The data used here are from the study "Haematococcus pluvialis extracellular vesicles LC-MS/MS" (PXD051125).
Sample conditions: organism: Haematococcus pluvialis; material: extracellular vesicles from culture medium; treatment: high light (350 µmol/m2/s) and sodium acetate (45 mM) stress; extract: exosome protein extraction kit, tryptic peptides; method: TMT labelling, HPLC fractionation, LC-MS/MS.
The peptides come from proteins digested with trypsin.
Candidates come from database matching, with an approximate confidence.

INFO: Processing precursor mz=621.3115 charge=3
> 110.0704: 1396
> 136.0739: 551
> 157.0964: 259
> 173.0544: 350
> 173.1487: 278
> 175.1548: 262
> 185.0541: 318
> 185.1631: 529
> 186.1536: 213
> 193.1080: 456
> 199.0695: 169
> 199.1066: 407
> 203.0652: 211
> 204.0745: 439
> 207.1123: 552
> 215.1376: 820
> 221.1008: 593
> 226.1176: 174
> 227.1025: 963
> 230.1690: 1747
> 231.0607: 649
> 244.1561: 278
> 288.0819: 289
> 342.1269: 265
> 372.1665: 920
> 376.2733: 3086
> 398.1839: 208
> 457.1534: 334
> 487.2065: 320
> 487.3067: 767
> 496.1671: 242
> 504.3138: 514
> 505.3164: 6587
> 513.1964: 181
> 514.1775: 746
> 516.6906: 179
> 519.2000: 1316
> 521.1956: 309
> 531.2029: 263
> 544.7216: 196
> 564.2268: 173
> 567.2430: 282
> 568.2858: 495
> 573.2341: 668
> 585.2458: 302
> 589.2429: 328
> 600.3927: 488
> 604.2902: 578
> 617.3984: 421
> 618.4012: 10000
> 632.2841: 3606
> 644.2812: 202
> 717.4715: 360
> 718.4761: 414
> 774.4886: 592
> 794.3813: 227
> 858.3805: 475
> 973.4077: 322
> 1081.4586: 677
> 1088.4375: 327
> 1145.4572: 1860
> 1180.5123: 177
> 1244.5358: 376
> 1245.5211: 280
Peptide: AYHM[Oxidation]LPEDDGVLEK[TMT6plex] (prob. 0.99)
Mods: oxidation on M4 and a TMT 6/10/11-plex tag on K14
Precursor mass error: -0.2 ppm
Matched intensity: 84%
Backbone bonds with an ion: 10 of 13
Measured neutral mass: 1860.913 Da
Peak identities: 618.4012 (y(3)), 505.3164 (y(2)), 632.2841 (b(5)), 376.2733 (y(1)), 1145.4572 (b(10)), 230.1690 (intact tag), 110.0704 (imm(H)), 519.2000 (b(4)), 227.1025 (internal-PE), 372.1665 (b(3)), 487.3067 (y(2)-H2O), 514.1775 (internal-PEDDG), 1081.4586 (b(10)-CH4SO), 573.2341 (b(10)²⁺), 231.0607 (internal-DD), 774.4886 (y(5)), 604.2902 (a(5)), 207.1123 (a(2)), 136.0739 (imm(Y)), 568.2858 (b(5)-CH4SO), 600.3927 (y(3)-H2O), 858.3805 (b(7)), 199.1066 (internal-PE-CO), 1244.5358 (b(11)), 717.4715 (y(4)), 173.0544 (internal-DG), 457.1534 (internal-PEDD), 1088.4375 (b(9)), 973.4077 (b(8)), 487.2065 (b(8)²⁺), 288.0819 (internal-DDG), 244.1561 (y(2)-H2O²⁺), 342.1269 (internal-PED), 157.0964 (internal-GV), 794.3813 (b(7)-CH4SO), 203.0652 (internal-DD-CO), 398.1839 (internal-HM[Oxidation]L), 544.7216 (b(9)²⁺), 564.2268 (b(10)-H2O²⁺)